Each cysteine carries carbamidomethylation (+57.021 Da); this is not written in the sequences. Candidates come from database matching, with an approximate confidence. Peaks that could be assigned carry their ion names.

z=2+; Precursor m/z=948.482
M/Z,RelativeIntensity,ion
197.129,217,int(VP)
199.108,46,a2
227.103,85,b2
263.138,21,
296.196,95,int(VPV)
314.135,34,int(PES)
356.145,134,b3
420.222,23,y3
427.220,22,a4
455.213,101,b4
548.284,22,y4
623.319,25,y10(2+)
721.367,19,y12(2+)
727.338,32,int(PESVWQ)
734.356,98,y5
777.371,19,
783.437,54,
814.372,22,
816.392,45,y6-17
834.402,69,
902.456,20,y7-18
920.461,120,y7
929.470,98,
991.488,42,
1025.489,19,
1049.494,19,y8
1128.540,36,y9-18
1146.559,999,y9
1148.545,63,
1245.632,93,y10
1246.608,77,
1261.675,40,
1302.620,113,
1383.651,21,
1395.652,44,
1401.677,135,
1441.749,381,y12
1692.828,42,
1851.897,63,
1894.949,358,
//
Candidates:
1. PEEVPVVPESVWQSWK (confidence 0.99)
Theoretical neutral mass: 1894.9465 Da
Explained intensity: 67%
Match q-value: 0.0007
From protein: Threonine synthase (SMACR_08873, A0A8S8ZFR0)
Protein positions: 52-67
Measured neutral mass: 1894.949 Da
Residues whose order the peaks leave open: P1-E2, P5-V6, S10-V11, S14-K16

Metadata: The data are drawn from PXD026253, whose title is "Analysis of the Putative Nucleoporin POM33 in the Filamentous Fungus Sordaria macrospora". Source organism: Sordaria macrospora. Sample conditions: material: mycelium; medium: biomalt maize medium (BMM), liquid; time: 3 days growth; extract: anti-TagRFP-T pulldown, in-gel tryptic digest. The digest was prepared with trypsin. Instrument | Q Exactive HF. Multiply charged fragments may be listed at their singly charged m/z, since the data were charge-deconvoluted.